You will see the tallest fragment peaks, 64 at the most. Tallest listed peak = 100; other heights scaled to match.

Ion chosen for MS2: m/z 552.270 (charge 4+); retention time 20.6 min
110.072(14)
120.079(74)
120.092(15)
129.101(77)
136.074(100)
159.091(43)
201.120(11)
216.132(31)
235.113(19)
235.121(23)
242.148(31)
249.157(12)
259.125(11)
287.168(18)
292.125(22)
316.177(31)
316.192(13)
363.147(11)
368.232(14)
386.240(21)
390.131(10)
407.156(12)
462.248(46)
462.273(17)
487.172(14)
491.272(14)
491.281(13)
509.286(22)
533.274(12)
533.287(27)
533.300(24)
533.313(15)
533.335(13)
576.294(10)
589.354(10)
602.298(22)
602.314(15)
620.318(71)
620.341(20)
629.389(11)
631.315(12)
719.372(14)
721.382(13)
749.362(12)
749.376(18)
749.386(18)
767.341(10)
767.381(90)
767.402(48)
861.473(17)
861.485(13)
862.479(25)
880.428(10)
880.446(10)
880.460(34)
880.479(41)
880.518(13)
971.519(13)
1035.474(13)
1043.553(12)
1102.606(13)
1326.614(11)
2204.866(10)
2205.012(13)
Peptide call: HPVTGQFLYQDSNWASKVE
Certainty: highly likely
Formula: C100H144N26O31; Matched intensity: 47%; Bond coverage: 8 of 18; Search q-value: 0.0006; Source protein: Transferrin receptor protein 1 (TFRC, P02786); Taxon: Homo sapiens; Residues whose order the peaks leave open: H1-P2, V3-Q6, Y9-Q10, D11-N13, S16-E19
Ion assignments:
136.074,imm. Y
767.381,b7
120.079,imm. F
620.318,b6
462.248,y4
159.091,imm. W
880.460,b8
316.177,b3-H2O
216.132,int(SK)
533.287,y5
235.121,b2
602.298,b6-H2O
386.240,int(ASKV)
749.376,b7-H2O
110.072,imm. H
719.372,y6
1035.474,y9
407.156,int(YQD)
1326.614,y11

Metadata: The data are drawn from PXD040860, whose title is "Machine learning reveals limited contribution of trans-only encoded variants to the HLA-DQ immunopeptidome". The sample originates from Homo sapiens. Experimental condition: run type: fraction series; strain: IHW09090; material: HLA-homozygous B lymphoblastoid cells; medium: RPMI with 15% fetal bovine serum and sodium pyruvate; extract: HLA-DQ-bound peptides (SPVL3 antibody affinity eluate); fraction: RP-HPLC fraction 22. These are peptides measured without any protease digest. What were the spectra measured on? TripleTOF 5600.